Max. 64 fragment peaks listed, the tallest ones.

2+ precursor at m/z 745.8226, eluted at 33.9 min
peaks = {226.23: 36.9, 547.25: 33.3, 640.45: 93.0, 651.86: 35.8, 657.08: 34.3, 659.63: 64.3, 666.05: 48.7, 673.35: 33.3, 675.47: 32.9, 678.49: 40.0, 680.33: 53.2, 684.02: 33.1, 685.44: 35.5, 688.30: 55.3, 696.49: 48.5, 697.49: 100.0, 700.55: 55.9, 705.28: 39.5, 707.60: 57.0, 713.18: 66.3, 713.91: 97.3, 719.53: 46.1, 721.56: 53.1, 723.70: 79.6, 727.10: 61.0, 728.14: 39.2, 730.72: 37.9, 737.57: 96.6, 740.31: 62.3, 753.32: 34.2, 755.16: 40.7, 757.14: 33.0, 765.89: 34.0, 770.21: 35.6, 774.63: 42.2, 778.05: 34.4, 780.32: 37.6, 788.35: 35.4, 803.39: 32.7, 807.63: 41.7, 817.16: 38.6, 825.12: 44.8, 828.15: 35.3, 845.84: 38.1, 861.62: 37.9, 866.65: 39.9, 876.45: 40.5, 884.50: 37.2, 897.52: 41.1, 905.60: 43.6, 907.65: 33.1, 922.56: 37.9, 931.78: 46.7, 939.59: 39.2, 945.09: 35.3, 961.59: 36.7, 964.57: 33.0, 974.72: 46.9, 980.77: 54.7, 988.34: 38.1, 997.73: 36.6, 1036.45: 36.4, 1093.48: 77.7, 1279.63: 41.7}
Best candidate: PNWGGGNKC(cam)GAC(cam)GR, probability 90%
PTMs: carbamidomethylation on C9 and carbamidomethylation on C12
Calculated monoisotopic mass: 1489.6303 Da
Precursor error: +0.2 ppm
Bond coverage: 6 of 13
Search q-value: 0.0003
Species: Pogona vitticeps
Order not shown by the fragments: N7-K8, C9-R14
Fragment assignments: y11++ (547.25), y12++ (640.45), y6 (680.33), y13++ (697.49), y8 (922.56), y10 (1036.45), y11 (1093.48), y12 (1279.63)

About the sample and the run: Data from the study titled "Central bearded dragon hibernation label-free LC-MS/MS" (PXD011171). This one is from Pogona vitticeps. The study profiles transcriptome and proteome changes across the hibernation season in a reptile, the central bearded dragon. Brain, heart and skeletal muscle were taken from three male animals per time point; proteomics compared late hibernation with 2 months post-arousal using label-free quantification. Tissue homogenized in RIPA buffer with protease inhibitors, trypsin digestion, nanoLC C18 60 min gradient, Orbitrap Fusion Lumos positive DDA, HCD with ion-trap MS2, label-free quantification, Mascot search. The digest was prepared with trypsin. Source instrument: Orbitrap Fusion Lumos. Fragment masses are of low resolution, good to about 0.5 m/z.